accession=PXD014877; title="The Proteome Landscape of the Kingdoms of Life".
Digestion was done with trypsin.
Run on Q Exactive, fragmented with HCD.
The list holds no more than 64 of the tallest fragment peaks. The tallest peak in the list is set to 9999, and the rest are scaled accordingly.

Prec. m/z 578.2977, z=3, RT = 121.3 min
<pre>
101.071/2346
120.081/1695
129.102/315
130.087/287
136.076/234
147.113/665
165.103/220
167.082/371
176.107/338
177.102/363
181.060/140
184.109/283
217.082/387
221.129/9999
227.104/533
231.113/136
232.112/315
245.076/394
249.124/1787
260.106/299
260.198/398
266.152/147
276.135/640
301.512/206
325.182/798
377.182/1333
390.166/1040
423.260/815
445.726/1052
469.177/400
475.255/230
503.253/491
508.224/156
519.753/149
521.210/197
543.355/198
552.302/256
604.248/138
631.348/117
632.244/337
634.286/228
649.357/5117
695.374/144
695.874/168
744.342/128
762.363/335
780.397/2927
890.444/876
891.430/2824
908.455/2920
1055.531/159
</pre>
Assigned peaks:
120.081 → imm F
129.102 → y1-H2O
130.087 → y1-NH3
136.076 → imm Y
147.113 → y1
217.082 → a2
245.076 → b2
543.355 → y5
695.374 → y11 2+
695.874 → y11 2+ isotope
Best candidate: DEVFSK[Carbamidomethyl]YYTPVLSK
Confidence in the match: 0.35
Could also be: something else (0.65)